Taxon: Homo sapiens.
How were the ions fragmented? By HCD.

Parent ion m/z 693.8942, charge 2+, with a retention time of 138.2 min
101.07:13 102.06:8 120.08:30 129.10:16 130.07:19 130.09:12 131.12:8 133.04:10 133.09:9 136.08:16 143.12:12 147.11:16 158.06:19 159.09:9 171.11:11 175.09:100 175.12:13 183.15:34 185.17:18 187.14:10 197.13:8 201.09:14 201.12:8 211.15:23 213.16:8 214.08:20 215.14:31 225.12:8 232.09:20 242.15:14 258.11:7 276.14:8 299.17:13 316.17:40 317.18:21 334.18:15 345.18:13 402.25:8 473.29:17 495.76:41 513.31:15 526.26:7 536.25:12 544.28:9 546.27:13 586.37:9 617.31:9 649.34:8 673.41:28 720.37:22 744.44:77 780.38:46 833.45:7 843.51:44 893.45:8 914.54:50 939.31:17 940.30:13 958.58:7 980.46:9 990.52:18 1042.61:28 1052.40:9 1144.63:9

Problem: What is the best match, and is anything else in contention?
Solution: SSGLQAVASIAGGIR
Estimated confidence: 99%

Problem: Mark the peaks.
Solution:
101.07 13 Q immonium
102.06 8 none
120.08 30 none
129.10 16 none
130.07 19 none
130.09 12 none
131.12 8 none
133.04 10 none
133.09 9 none
136.08 16 none
143.12 12 none
147.11 16 none
158.06 19 none
159.09 9 none
171.11 11 none
175.09 100 none
175.12 13 y1
183.15 34 none
185.17 18 none
187.14 10 none
197.13 8 none
201.09 14 none
201.12 8 none
211.15 23 none
213.16 8 none
214.08 20 b3-18
215.14 31 none
225.12 8 none
232.09 20 b3
242.15 14 internal-AVA
258.11 7 none
276.14 8 none
299.17 13 internal-GLQ
316.17 40 none
317.18 21 a4
334.18 15 none
345.18 13 b4
402.25 8 y4
473.29 17 none
495.76 41 none
513.31 15 none
526.26 7 b6-18
536.25 12 none
544.28 9 b6
546.27 13 none
586.37 9 y6
617.31 9 none
649.34 8 none
673.41 28 y7
720.37 22 none
744.44 77 y8
780.38 46 none
833.45 7 none
843.51 44 y9
893.45 8 none
914.54 50 y10
939.31 17 none
940.30 13 none
958.58 7 none
980.46 9 none
990.52 18 none
1042.61 28 y11
1052.40 9 none
1144.63 9 none

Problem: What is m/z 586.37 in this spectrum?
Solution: That peak, m/z 586.37, is y6: the last 6 residues (IAGGIR), charge 1+.

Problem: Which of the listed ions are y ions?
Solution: y1, y4, y6, y7, y8, y9, y10 and y11.

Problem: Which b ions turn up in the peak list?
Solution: b3, b4 and b6.